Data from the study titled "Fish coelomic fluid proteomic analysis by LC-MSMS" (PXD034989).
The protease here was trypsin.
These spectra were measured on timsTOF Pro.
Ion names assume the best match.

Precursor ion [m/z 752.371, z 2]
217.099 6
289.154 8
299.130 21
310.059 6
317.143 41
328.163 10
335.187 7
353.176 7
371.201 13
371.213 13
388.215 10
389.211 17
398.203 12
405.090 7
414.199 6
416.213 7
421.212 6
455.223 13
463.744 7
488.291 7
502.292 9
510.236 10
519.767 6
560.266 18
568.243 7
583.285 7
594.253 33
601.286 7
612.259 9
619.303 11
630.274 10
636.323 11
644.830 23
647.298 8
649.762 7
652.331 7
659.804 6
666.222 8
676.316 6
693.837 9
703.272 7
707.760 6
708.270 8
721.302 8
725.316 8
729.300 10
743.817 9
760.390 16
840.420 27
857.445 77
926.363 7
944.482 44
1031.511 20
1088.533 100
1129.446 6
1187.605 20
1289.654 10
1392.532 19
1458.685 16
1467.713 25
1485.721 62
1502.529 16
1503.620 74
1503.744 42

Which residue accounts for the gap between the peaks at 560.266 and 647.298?
Spacing 87.032 -> serine (S), residue mass 87.032.

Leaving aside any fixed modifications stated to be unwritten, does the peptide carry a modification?
No, nothing to report.

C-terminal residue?
Lysine [K].

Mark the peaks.
y11	1088.53
y8	857.45
y9	944.48
precursor	1503.74
b3	317.14
y8-NH3	840.42
y13++	644.83
b3-H2O	299.13
y12	1187.61
y10	1031.51
b6	560.27
y3	389.21
y7	760.39
y3-H2O	371.20
b5-H2O	455.22
b4-H2O	398.20
a7	619.30
y13-NH3++	636.32
a4	388.22
b7-NH3	630.27
y4	502.29
b7	647.30
a3	289.15
y9-H2O++	463.74
internal PSGNLN	583.29
b4	416.21

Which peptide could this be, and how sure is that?
TNTVGSSPSGNLNQK
Est. probability: 99%

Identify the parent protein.
Uncharacterized protein (GSONMT00077098001, A0A060W0G9, Oncorhynchus mykiss), residues 996 to 1010; number of other genes with the same peptide: 5.

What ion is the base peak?
mz=1088.533; ion=y11; description=the last 11 residues (GSSPSGNLNQK), charge 1+